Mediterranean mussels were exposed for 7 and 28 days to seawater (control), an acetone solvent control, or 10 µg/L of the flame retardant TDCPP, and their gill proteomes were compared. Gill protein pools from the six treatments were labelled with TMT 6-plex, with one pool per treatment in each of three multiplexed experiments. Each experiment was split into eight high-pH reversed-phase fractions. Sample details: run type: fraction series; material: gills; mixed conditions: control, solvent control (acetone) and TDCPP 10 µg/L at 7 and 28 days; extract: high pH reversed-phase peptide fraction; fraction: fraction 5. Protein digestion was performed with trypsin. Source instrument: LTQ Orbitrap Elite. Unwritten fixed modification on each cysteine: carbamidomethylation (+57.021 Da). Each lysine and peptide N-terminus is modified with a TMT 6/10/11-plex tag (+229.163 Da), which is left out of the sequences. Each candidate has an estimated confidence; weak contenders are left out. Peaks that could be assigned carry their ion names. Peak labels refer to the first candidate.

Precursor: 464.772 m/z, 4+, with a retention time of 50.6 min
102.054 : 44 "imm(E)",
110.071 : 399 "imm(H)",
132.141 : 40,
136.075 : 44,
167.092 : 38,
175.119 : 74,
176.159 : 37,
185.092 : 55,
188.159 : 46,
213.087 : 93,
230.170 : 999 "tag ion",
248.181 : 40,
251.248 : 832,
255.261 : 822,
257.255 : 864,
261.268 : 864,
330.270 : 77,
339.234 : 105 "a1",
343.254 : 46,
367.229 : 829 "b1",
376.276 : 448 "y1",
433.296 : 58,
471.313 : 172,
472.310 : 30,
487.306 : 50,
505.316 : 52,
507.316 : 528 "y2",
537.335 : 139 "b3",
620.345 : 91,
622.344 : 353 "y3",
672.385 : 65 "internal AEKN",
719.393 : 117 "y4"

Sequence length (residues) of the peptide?
The peptide is 10 residues long.

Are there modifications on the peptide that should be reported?
None.

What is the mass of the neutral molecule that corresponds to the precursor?
The m/z less the proton mass (1.00728), all multiplied by 4, is 1855.059 Da.

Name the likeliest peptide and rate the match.
HVAEKNPDMK
Match confidence: 99%
Other contenders: n/a

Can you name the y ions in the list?
y1, y2, y3 and y4.

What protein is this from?
Isocitrate dehydrogenase [NAD] subunit, mitochondrial (MGAL_10B075138, A0A8B6CIE6), residues 218 to 227.

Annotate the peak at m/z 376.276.
m/z 376.276 corresponds to y1, i.e. the last residue (K), charge 1+.

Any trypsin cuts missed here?
Uncut after K5; total 1.